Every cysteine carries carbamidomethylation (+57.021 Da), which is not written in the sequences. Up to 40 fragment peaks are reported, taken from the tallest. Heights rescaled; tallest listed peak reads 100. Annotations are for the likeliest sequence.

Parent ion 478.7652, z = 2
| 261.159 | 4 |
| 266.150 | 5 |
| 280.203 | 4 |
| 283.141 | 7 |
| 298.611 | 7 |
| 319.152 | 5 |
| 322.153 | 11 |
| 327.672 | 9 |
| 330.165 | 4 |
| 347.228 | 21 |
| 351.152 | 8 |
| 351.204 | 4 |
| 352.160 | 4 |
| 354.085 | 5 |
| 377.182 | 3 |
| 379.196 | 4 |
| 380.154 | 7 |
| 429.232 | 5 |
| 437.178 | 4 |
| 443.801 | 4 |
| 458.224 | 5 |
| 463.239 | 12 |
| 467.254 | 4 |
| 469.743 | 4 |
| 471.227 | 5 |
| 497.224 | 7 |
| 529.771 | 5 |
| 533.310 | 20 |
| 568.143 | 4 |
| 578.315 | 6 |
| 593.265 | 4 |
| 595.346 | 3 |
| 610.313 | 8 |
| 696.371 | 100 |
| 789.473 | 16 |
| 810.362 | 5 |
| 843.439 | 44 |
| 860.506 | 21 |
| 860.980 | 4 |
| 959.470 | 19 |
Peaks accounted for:
mz,ion
347.228,y3
533.310,y4
696.371,y5
843.439,y6
261.159,b2
Sequence: LFYWLSK (0.99)
Elemental formula: C50H69N9O10
Calculated mass: 955.5167 Da
Precursor mass error: -0.9 ppm
Backbone bonds with an ion: 4 of 6
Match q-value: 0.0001
Residues whose order the peaks leave open: L5-K7

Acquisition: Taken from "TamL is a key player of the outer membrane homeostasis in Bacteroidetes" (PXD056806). The biological source of the sample is Flavobacterium johnsoniae. Sample conditions: medium: CYE medium. Proteins were proteolysed with trypsin. These spectra were measured on timsTOF Pro.